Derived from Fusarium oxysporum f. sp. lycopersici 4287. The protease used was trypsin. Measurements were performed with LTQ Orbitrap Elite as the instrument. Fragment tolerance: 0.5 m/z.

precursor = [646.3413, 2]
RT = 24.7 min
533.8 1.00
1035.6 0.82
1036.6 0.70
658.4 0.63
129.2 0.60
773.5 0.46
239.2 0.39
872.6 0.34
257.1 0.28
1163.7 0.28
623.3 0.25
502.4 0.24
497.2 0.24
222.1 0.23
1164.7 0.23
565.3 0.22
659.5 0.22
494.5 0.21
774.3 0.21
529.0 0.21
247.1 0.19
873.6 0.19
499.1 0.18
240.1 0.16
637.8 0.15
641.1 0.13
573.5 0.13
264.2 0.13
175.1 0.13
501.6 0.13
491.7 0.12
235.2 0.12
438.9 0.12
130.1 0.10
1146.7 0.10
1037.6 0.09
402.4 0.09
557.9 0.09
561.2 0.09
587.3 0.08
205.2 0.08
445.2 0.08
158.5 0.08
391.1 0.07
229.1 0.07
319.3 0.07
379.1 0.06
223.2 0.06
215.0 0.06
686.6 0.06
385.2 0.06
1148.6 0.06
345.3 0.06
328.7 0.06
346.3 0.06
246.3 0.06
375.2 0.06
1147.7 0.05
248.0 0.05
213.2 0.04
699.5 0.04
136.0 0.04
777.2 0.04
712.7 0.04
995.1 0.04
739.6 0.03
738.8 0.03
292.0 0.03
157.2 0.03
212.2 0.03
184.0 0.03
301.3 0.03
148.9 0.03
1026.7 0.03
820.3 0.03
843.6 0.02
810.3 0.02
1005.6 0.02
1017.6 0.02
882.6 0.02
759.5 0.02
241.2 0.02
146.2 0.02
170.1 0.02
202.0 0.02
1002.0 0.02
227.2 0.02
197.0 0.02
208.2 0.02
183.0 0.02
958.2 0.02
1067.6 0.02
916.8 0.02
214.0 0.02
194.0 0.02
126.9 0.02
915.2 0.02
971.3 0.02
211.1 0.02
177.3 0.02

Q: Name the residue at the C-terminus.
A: That is arginine (R).

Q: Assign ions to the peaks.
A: 1035.6 [y9], 658.4 [y6], 773.5 [y7], 239.2 [b2-H2O], 872.6 [y8], 257.1 [b2], 1163.7 [y10], 502.4 [b4-NH3], 1164.7 [y10+i], 659.5 [y6+i], 774.3 [y7+i], 873.6 [y8+i], 573.5 [y10-H2O(2+)], 175.1 [y1], 1146.7 [y10-NH3], 402.4 [y3], 587.3 [y5], 1147.7 [y10-NH3+i], 157.2 [y1-H2O], 1017.6 [y9-H2O], 759.5 [b7-NH3]

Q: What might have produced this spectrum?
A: KQYVDAANNLR (prob. 99%)